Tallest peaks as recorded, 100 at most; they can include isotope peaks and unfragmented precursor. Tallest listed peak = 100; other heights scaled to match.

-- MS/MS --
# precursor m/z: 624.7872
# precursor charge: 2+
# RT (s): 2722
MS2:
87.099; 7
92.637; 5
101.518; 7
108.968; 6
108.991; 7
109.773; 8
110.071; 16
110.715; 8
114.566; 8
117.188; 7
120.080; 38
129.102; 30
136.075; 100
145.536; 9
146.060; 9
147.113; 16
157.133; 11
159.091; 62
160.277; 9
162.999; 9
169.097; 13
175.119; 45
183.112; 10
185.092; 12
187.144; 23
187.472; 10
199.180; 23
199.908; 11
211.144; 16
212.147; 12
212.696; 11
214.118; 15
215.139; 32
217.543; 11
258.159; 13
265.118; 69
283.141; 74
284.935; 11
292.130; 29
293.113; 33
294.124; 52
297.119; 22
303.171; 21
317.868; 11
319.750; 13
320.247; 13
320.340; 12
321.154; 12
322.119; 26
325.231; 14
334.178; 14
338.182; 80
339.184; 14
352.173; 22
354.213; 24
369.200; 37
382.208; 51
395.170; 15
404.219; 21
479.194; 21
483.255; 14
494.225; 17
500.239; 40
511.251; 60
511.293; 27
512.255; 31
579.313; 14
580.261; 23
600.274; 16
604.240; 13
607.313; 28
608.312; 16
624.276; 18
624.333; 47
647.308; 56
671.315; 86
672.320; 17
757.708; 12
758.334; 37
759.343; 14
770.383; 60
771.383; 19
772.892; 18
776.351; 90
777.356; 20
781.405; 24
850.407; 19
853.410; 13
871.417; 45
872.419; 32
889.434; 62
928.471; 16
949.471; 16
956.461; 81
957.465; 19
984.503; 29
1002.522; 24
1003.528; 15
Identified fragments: 175.119 is y1+, 338.182 is y2+, 600.274 is y4+, 671.315 is y5+, 770.383 is y6+, 956.461 is y7+, 293.113 is b2+, 479.194 is b3+, 321.154 is y2-NH3+, 292.130 is y4-NH3++, 265.118 is a2+, 120.080 is imm F, 136.075 is imm Y, 159.091 is imm W, 339.184 is y2+ 13C, 672.320 is y5+ 13C, 771.383 is y6+ 13C, 957.465 is y7+ 13C
Peptide matches:
- YEWVAFDYR - 99%
Precursor error: -1.0 ppm
Share of listed intensity explained: 32%
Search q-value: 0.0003

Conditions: Taxonomy: Prevotella intermedia ATCC 25611 = DSM 20706. Experimental condition: strain: ATCC 25611. Proteins were digested with trypsin. Instrument: Orbitrap Fusion Lumos.